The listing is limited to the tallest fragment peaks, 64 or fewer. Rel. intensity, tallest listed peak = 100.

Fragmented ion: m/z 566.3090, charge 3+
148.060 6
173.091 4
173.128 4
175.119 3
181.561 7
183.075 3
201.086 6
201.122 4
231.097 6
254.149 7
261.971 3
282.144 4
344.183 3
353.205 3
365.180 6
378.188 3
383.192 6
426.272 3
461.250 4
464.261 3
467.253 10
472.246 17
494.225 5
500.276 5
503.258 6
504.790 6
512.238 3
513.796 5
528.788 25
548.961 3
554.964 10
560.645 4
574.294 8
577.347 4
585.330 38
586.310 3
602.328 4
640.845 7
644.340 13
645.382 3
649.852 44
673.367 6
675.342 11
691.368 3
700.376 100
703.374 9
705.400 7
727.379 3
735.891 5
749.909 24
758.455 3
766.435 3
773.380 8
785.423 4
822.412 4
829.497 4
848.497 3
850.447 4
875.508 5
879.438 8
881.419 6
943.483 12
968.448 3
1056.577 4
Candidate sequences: {"VHNLLQLGFTAQEAR": 0.90}
Elemental formula: C75H121N23O22; Monoisotopic mass: 1695.9057 Da; Precursor error: -0.3 ppm; Matched intensity: 11%; Bond coverage: 9 of 14; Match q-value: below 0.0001; Source protein: NEDD8 ultimate buster 1 (Nub1, P54729); Location: 379-393; Protein's organism: Mus musculus; Stretches of unproven order: V1-L4, Q12-A14
Identified fragments:
y1: 175.119
y4: 503.258
y5: 574.294
y6: 675.342
y7: 822.412
y8: 879.438
b4: 464.261
b5: 577.347
b6: 705.400
b6^2+: 353.205
b8: 875.508

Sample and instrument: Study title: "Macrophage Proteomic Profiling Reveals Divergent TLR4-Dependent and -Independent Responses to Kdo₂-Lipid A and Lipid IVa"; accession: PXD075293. In terms of species, the sample is from Mus musculus. Immortalized mouse bone-marrow-derived macrophages were stimulated with hexa-acylated Kdo2-lipid A or tetra-acylated lipid IVa extracellularly, by transfection, or by Pam3CSK4 priming followed by transfection (non-canonical inflammasome stimulation), and profiled by label-free proteomics. These runs are a pilot comparing acyloxyacyl hydrolase (AOAH) knockout and wild-type macrophages under double stimulation with Kdo2-lipid A. The digesting enzyme was trypsin. Instrument: LTQ Orbitrap Elite; fragmentation: HCD.